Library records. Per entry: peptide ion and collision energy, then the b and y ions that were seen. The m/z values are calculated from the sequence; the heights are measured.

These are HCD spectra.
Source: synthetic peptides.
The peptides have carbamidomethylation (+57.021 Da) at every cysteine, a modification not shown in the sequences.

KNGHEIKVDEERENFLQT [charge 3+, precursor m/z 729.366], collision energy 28
120.066 / 0.21 = y1+,
248.124 / 0.21 = y2+,
404.227 / 0.06 = b7++,
453.761 / 0.06 = b8++,
511.275 / 0.05 = b9++,
566.268 / 0.09 = b5+,
679.352 / 0.09 = b6+,
690.326 / 0.19 = y11++,
718.368 / 0.06 = b12++,
839.911 / 0.19 = b14++,
913.445 / 0.68 = b15++,
969.987 / 1.00 = b16++,
972.477 / 0.07 = y16++,
1029.498 / 0.09 = y17++,
1034.016 / 0.29 = b17++

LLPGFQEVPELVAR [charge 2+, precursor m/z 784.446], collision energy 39
175.119 / 0.69 = y1+,
227.175 / 0.16 = b2+,
246.156 / 0.07 = y2+,
324.228 / 0.06 = b3+,
345.224 / 0.08 = y3+,
458.309 / 0.21 = y4+,
587.351 / 0.04 = y5+,
671.362 / 0.05 = y12++,
684.404 / 1.00 = y6+,
783.472 / 0.36 = y7+,
785.419 / 0.06 = b7+,
912.515 / 0.39 = y8+,
1040.573 / 0.25 = y9+,
1187.642 / 0.07 = y10+,
1244.663 / 0.21 = y11+,
1341.716 / 0.16 = y12+

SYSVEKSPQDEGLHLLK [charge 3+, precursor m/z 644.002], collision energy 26
147.113 / 0.03 = y1+,
251.103 / 0.26 = b2+,
255.674 / 0.01 = y4++,
260.197 / 0.03 = y2+,
338.135 / 0.08 = b3+,
340.726 / 0.01 = y6++,
373.281 / 0.02 = y3+,
391.190 / 0.02 = b7++,
405.248 / 0.02 = y7++,
437.203 / 0.01 = b4+,
462.761 / 0.01 = y8++,
503.746 / 0.01 = b9++,
510.340 / 0.03 = y4+,
566.246 / 0.01 = b5+,
575.317 / 0.05 = y10++,
618.833 / 0.03 = y11++,
623.424 / 0.01 = y5+,
625.780 / 0.01 = b11++,
680.445 / 0.05 = y6+,
682.880 / 0.08 = y12++,
694.341 / 0.01 = b6+,
747.402 / 0.18 = y13++,
779.363 / 0.02 = b14++,
781.373 / 0.02 = b7+,
796.936 / 0.15 = y14++,
809.488 / 0.05 = y7+,
835.905 / 0.02 = b15++,
840.452 / 1.00 = y15++,
878.425 / 0.01 = b8+,
892.447 / 0.02 = b16++,
921.983 / 0.01 = y16++,
924.515 / 0.07 = y8+,
1006.484 / 0.01 = b9+,
1052.573 / 0.01 = y9+,
1121.511 / 0.01 = b10+,
1149.626 / 0.08 = y10+,
1236.658 / 0.05 = y11+

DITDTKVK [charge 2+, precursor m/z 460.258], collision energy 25
147.113 / 0.05 = y1+,
229.118 / 0.32 = b2+,
246.181 / 0.03 = y2+,
330.166 / 0.04 = b3+,
346.203 / 0.16 = y6++,
374.276 / 0.02 = y3+,
402.745 / 0.06 = y7++,
445.193 / 0.01 = b4+,
475.324 / 0.10 = y4+,
546.241 / 0.01 = b5+,
590.351 / 0.16 = y5+,
674.336 / 0.01 = b6+,
691.398 / 1.00 = y6+,
773.404 / 0.03 = b7+

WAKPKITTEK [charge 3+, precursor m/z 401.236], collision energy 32
147.113 / 0.46 = y1+,
258.124 / 0.02 = b2+,
276.155 / 0.23 = y2+,
296.171 / 0.04 = y5++,
360.219 / 0.03 = y6++,
362.729 / 0.01 = b6++,
377.203 / 0.30 = y3+,
408.745 / 0.87 = y7++,
463.777 / 0.03 = b8++,
472.792 / 0.14 = y8++,
478.251 / 0.82 = y4+,
483.271 / 0.02 = b4+,
508.311 / 0.15 = y9++,
591.335 / 0.48 = y5+,
719.430 / 0.21 = y6+,
816.483 / 1.00 = y7+

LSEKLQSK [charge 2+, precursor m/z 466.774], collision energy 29
147.113 / 0.19 = y1+,
201.123 / 0.22 = b2+,
234.145 / 0.26 = y2+,
362.203 / 0.17 = y3+,
366.716 / 0.06 = y6++,
410.232 / 1.00 = y7++,
458.261 / 0.29 = b4+,
475.287 / 0.31 = y4+,
571.345 / 0.06 = b5+,
603.382 / 0.27 = y5+,
732.425 / 0.40 = y6+,
819.457 / 0.73 = y7+

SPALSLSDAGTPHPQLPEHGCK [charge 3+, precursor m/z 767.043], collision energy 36
147.113 / 0.18 = y1+,
185.092 / 0.50 = b2+,
256.129 / 1.00 = b3+,
307.143 / 0.13 = y2+,
364.163 / 0.25 = y6++,
364.165 / 0.25 = y3+,
501.224 / 0.18 = y4+,
650.317 / 0.16 = y11++,
727.319 / 0.41 = y6+,
729.351 / 0.08 = y13++,
764.870 / 0.18 = y14++,
840.403 / 0.14 = y7+,
865.899 / 0.14 = y16++,
965.957 / 0.13 = y18++,
1065.515 / 0.60 = y9+,
1299.626 / 0.25 = y11+

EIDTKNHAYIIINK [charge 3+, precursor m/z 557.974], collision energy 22
147.113 / 0.12 = y1+,
243.134 / 0.22 = b2+,
244.166 / 0.01 = y4++,
261.156 / 0.13 = y2+,
358.161 / 0.04 = b3+,
374.240 / 0.09 = y3+,
382.239 / 0.02 = y6++,
417.758 / 0.04 = y7++,
419.706 / 0.16 = b7++,
455.225 / 0.43 = b8++,
459.209 / 0.02 = b4+,
486.287 / 0.03 = y8++,
487.324 / 0.16 = y4+,
536.757 / 0.15 = b9++,
543.309 / 0.11 = y9++,
587.304 / 0.01 = b5+,
593.299 / 0.09 = b10++,
600.408 / 0.25 = y5+,
607.356 / 0.09 = y10++,
649.841 / 0.08 = b11++,
657.880 / 0.23 = y11++,
706.383 / 0.06 = b12++,
715.394 / 1.00 = y12++,
763.471 / 0.38 = y6+,
771.936 / 0.04 = y13++,
834.508 / 0.11 = y7+,
838.405 / 0.03 = b7+,
909.442 / 0.01 = b8+,
1085.610 / 0.01 = y9+,
1185.590 / 0.01 = b10+

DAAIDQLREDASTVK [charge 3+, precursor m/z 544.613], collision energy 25
147.113 / 0.05 = y1+,
187.071 / 0.34 = b2+,
246.181 / 0.01 = y2+,
258.108 / 0.20 = b3+,
347.229 / 0.01 = y3+,
371.193 / 0.02 = b4+,
434.261 / 0.01 = y4+,
453.238 / 0.02 = y8++,
505.298 / 0.03 = y5+,
506.757 / 0.01 = b9++,
509.780 / 0.03 = y9++,
573.809 / 0.10 = y10++,
620.325 / 0.01 = y6+,
631.323 / 0.62 = y11++,
687.865 / 0.67 = y12++,
723.383 / 1.00 = y13++,
743.363 / 0.01 = b14++,
749.368 / 0.01 = y7+,
758.902 / 0.02 = y14++

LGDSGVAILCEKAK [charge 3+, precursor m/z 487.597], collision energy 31
147.113 / 0.25 = y1+,
171.113 / 0.35 = b2+,
218.150 / 0.11 = y2+,
286.140 / 0.13 = b3+,
318.163 / 0.05 = y5++,
346.245 / 0.11 = y3+,
374.705 / 0.10 = y6++,
430.193 / 0.16 = b5+,
431.247 / 0.11 = y7++,
466.765 / 0.17 = y8++,
475.287 / 0.12 = y4+,
516.299 / 0.09 = y9++,
529.262 / 0.13 = b6+,
544.810 / 0.23 = y10++,
588.326 / 0.31 = y11++,
600.299 / 0.29 = b7+,
635.318 / 0.60 = y5+,
645.840 / 0.30 = y12++,
674.350 / 1.00 = y13++,
713.383 / 0.08 = b8+,
748.402 / 0.80 = y6+,
861.486 / 0.45 = y7+,
932.523 / 0.81 = y8+,
1031.592 / 0.05 = y9+,
1088.613 / 0.05 = y10+

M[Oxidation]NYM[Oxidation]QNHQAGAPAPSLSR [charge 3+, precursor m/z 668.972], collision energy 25
175.119 / 0.01 = y1+,
262.086 / 0.18 = b2+,
262.151 / 0.01 = y2+,
280.164 / 0.09 = y5++,
315.682 / 0.01 = y6++,
364.208 / 0.51 = y7++,
375.235 / 0.01 = y3+,
399.727 / 0.03 = y8++,
425.149 / 0.10 = b3+,
462.267 / 0.01 = y4+,
476.176 / 0.04 = b7++,
527.786 / 0.02 = y11++,
540.205 / 0.14 = b8++,
559.320 / 0.35 = y5+,
572.184 / 0.04 = b4+,
575.724 / 0.15 = b9++,
596.315 / 0.06 = y12++,
604.235 / 0.18 = b10++,
630.357 / 0.06 = y6+,
639.753 / 0.41 = b11++,
653.337 / 0.07 = y13++,
688.280 / 0.02 = b12++,
700.243 / 0.02 = b5+,
717.366 / 0.07 = y14++,
723.798 / 0.05 = b13++,
727.410 / 1.00 = y7+,
790.884 / 0.24 = y15++,
798.447 / 0.05 = y8+,
814.286 / 0.01 = b6+,
855.468 / 0.24 = y9+,
872.415 / 0.30 = y16++,
926.505 / 0.14 = y10+,
929.437 / 0.09 = y17++,
951.345 / 0.03 = b7+,
1054.564 / 0.03 = y11+,
1079.403 / 0.01 = b8+,
1150.440 / 0.01 = b9+,
1207.462 / 0.01 = b10+,
1278.499 / 0.09 = b11+

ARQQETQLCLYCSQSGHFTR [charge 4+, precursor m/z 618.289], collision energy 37
175.119 / 0.26 = y1+,
228.146 / 0.11 = b2+,
276.167 / 0.17 = y2+,
307.151 / 0.10 = y8+++,
307.156 / 0.10 = b5++,
356.204 / 0.12 = b3+,
357.680 / 0.17 = b6++,
423.235 / 0.40 = y3+,
460.223 / 0.19 = y8++,
478.251 / 0.10 = b8++,
484.263 / 0.40 = b4+,
540.238 / 0.46 = y9++,
560.294 / 0.22 = y4+,
613.305 / 0.59 = b5+,
617.315 / 0.39 = y5+,
621.770 / 0.46 = y10++,
678.312 / 0.16 = y11++,
696.340 / 0.31 = b11++,
704.347 / 0.75 = y6+,
714.353 / 0.34 = b6+,
758.327 / 0.18 = y12++,
832.406 / 0.41 = y7+,
842.411 / 0.84 = b7+,
919.438 / 1.00 = y8+,
955.496 / 0.23 = b8+,
1079.469 / 0.67 = y9+,
1242.532 / 0.52 = y10+,
1355.616 / 0.17 = y11+

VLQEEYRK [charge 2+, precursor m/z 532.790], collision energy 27
147.113 / 0.04 = y1+,
213.160 / 0.45 = b2+,
303.214 / 0.04 = y2+,
341.218 / 0.15 = b3+,
362.685 / 0.01 = y5++,
426.714 / 0.81 = y6++,
459.738 / 0.02 = b7++,
466.277 / 0.14 = y3+,
470.261 / 0.04 = b4+,
483.256 / 0.88 = y7++,
595.320 / 0.20 = y4+,
599.304 / 0.03 = b5+,
724.362 / 0.56 = y5+,
852.421 / 1.00 = y6+,
918.468 / 0.05 = b7+,
965.505 / 0.10 = y7+